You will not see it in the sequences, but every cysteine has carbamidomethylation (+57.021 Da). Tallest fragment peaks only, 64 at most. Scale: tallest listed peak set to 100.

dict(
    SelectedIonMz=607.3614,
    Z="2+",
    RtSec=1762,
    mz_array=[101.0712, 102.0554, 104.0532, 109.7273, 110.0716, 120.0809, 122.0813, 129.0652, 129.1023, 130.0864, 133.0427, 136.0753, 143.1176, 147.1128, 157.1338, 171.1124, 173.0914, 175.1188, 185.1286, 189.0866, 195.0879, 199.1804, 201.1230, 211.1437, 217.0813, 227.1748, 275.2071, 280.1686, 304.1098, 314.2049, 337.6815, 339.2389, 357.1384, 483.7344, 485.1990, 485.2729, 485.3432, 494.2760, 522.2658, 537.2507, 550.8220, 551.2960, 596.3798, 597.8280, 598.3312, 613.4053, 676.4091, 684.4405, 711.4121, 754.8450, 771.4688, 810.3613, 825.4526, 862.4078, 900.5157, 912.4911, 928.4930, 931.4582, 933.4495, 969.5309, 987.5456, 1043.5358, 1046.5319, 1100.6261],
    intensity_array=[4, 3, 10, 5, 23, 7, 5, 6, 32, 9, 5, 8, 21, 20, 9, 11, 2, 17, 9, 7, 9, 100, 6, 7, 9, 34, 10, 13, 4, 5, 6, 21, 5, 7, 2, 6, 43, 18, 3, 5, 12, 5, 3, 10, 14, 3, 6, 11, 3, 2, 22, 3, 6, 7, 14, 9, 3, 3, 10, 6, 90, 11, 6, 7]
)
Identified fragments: 101.0712 is imm(Q) | 102.0554 is imm(E) | 129.1023 is y1-H2O | 130.0864 is y1-NH3 | 147.1128 is y1 | 189.0866 is int. SE-CO | 199.1804 is a2 | 201.1230 is int. LS | 211.1437 is int. PL | 217.0813 is int. SE | 227.1748 is b2 | 275.2071 is y2 | 314.2049 is b3 | 339.2389 is int. PLK | 485.2729 is y9-H2O++ | 485.3432 is y4 | 494.2760 is y9++ | 550.8220 is y10++ | 596.3798 is y5-NH3 | 613.4053 is y5 | 684.4405 is y6 | 771.4688 is y7 | 900.5157 is y8 | 969.5309 is y9-H2O | 987.5456 is y9 | 1100.6261 is y10
Candidate peptides: {"LLSESAQPLKK": "99%"}
Mods: none
Precursor mass error: +0.4 ppm
Share of listed intensity explained: 63%
Bonds covered: 9 of 10
Protein match: Thioredoxin-related transmembrane protein 1 (TMX1, Q9H3N1)
Protein's organism: Homo sapiens
Measured neutral mass: 1212.708 Da

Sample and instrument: The sample derives from Homo sapiens. The sample: material: tumor tissue; clinical group: adamantinomatous craniopharyngioma. Protein digestion was performed with trypsin. Fragmentation was carried out by HCD, with Q Exactive Plus as the instrument.